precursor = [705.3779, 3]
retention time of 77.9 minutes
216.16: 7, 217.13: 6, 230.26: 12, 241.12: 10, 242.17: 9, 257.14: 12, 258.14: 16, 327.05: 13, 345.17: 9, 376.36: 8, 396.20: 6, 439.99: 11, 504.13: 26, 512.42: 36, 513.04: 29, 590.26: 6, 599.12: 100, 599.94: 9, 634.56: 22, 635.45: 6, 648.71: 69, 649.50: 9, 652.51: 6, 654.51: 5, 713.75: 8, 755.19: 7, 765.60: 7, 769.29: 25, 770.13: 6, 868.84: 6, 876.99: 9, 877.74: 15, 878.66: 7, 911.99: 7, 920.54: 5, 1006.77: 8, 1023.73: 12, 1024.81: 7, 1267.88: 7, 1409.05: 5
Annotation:
b3 +[TMT6plex]-RHE 652.51
b3 2+ 327.05
b4 +I 765.60
b5 2+ +L 439.99
b6 +Q 1006.77
b6 2+ 504.13
b7 2+ +W[Trp->Kynurenin] 599.12
b8 2+ +V 648.71
b9 +L 1409.05
b10 2+ +Q 769.29
b10 3+ 513.04
b12 2+ +TD 876.99
b13 2+ +S 920.54
y2-H2O 257.14
y2-NH3 258.14
y3-NH3 345.17
b3-H2O 634.56
b3-H2O isotope 635.45
First choice: [TMT6plex]-RHEILQW[Trp->Kynurenin]VLQTDSQQ - highly likely, 90%
Chemical formula: C89[13C]4H149N26[15N]O29; Calculated monoisotopic mass: 2113.1119 Da; Precursor mass error: -0.0 ppm; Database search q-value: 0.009; Protein: Leucine-rich repeat-containing protein 59 (LRRC59, Q96AG4)

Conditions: Organism of origin: Homo sapiens. Protease used: trypsin. The spectra come from Orbitrap Fusion, and fragmentation was by HCD. Fragment masses are of low resolution, good to about 0.5 m/z.